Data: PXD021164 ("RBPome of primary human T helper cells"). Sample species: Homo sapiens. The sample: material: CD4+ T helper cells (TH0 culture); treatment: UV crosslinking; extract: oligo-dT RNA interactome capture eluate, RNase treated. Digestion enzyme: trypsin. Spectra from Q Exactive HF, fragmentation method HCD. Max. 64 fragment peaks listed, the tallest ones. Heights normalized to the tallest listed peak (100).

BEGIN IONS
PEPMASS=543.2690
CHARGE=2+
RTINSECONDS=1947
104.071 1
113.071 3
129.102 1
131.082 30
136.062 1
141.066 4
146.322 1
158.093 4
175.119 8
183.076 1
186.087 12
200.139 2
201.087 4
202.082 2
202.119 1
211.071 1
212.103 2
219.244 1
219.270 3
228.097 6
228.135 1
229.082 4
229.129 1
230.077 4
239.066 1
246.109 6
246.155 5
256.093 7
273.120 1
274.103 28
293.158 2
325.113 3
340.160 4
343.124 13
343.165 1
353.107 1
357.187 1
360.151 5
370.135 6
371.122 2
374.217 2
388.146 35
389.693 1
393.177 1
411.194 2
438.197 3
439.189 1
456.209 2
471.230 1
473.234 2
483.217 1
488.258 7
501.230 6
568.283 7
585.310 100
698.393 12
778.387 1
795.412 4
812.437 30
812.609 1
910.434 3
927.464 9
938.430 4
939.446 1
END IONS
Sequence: (cam)-TDNLPNQAR (prob. 80%)
Observed mass: 1084.523 Da
What each peak is: {"a1": 131.082, "y1-NH3": 158.093, "y1": 175.119, "int NL-CO": 200.139, "int DN-CO": 202.082, "int PN": 212.103, "int NL": 228.135, "y2-NH3": 229.129, "int DN": 230.077, "a2": 246.109, "y2": 246.155, "b2-H2O": 256.093, "b2": 274.103, "y5^2": 293.158, "int PNQ": 340.160, "y3-NH3": 357.187, "a3": 360.151, "b3-H2O": 370.135, "b3-NH3": 371.122, "y3": 374.217, "b3": 388.146, "y4-NH3": 471.230, "a4": 473.234, "b4-H2O": 483.217, "y4": 488.258, "b4": 501.230, "y5-NH3": 568.283, "y5": 585.310, "y6": 698.393, "y7-NH3": 795.412, "y7": 812.437, "y8-NH3": 910.434, "y8": 927.464}